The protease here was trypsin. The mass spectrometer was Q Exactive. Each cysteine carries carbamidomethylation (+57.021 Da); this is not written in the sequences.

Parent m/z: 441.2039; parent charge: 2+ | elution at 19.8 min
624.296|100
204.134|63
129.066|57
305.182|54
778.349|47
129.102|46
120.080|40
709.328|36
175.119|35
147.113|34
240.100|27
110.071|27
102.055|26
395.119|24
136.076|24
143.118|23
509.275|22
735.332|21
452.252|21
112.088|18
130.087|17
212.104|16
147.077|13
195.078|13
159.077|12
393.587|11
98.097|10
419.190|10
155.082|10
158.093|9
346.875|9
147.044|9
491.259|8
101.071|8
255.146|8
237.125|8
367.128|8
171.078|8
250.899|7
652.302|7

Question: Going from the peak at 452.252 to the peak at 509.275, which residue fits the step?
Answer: The residue mass of glycine (G) is 57.021, which matches the gap of 57.023.

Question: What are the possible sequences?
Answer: {"EQDGFTGK": "high, 99%"}

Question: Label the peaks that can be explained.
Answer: imm. Q at 101.071, a1+ at 102.055, imm. F at 120.080, y1-H2O+ at 129.102, y1-NH3+ at 130.087, y1+ at 147.113, internal TG at 159.077, y2+ at 204.134, b2-H2O+ at 240.100, y3+ at 305.182, y4+ at 452.252, y5-H2O+ at 491.259, y5+ at 509.275, y6+ at 624.296, y7-NH3+ at 735.332

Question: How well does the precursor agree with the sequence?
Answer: Against the calculated m/z of 441.2036, the error is +0.7 ppm.

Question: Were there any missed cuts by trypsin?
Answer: None present.

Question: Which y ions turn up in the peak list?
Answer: y1, y2, y3, y4, y5 and y6.